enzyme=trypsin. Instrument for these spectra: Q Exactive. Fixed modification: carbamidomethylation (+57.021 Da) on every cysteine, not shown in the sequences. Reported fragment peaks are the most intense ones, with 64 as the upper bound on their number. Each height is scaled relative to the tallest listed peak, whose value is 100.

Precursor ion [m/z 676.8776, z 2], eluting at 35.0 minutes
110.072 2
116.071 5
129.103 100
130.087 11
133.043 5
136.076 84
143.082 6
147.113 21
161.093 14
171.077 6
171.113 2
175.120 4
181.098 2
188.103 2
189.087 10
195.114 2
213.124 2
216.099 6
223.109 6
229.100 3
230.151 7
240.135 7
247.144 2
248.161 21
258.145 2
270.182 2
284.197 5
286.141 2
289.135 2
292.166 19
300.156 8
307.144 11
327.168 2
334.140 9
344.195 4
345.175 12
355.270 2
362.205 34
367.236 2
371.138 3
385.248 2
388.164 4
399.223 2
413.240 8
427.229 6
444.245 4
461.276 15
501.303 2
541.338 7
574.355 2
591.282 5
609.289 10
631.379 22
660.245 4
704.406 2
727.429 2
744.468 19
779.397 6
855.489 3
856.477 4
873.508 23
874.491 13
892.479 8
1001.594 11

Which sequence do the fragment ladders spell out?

Precursor neutral mass is 1351.741 Da (m/z 676.8776, charge state 2+).

y ladder, starting at 19.018 for water plus a proton, read from the C-terminus:
y1 147.113: +128.095 = K
y2 248.161: +101.048 = T
y3 362.205: +114.044 = N
y4 461.276: +99.071 = V
y5 574.355: +113.079 = L/I
y6 631.379: +57.024 = G
y7 744.468: +113.089 = L/I
y8 873.508: +129.040 = E
y9 1001.594: +128.086 = K
Taking the last y ion from MH+ leaves 351.15 = a gap that this step does not resolve

We read the b series from the N-terminus, starting from a proton (1.007):
b2 189.087: +188.080 = tentatively G + M, or S + T, order unknown
b? 609.289: +420.202 = a gap that this step does not resolve
b? 779.397: +170.108 = tentatively A + V, or G + L/I, order unknown
b? 892.479: +113.082 = L/I

Joining the ladders at b 189.087 and y 1001.594: 163.07 = Y

The steps fix [gap 188.080]YKELGLVNTK, where a mass stands for residues that they leave open. Any L could be I.

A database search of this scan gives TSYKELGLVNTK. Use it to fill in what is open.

Gap 188.080 -> TS (188.080)
Total: 1351.735 Da calculated, 1351.741 Da from the precursor.

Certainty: 99%
Peak annotations: 129.103 is y1-H2O; 130.087 is y1-NH3; 136.076 is immonium Y; 147.113 is y1; 161.093 is a2; 171.077 is b2-H2O; 171.113 is int. LG; 188.103 is int. NT-CO; 189.087 is b2; 216.099 is int. NT; 230.151 is y2-H2O; 240.135 is int. KE-H2O; 248.161 is y2; 258.145 is int. KE; 270.182 is int. GLV; 284.197 is int. LGL; 292.166 is int. YK; 300.156 is int. ELG; 334.140 is b3-H2O; 344.195 is y3-H2O; 345.175 is y3-NH3; 362.205 is y3; 413.240 is int. ELGL; 444.245 is y4-NH3; 461.276 is y4; 501.303 is y9^2+; 574.355 is y5; 591.282 is b5-H2O; 609.289 is b5; 631.379 is y6; 727.429 is y7-NH3; 744.468 is y7; 779.397 is b7; 855.489 is y8-H2O; 856.477 is y8-NH3; 873.508 is y8; 892.479 is b8; 1001.594 is y9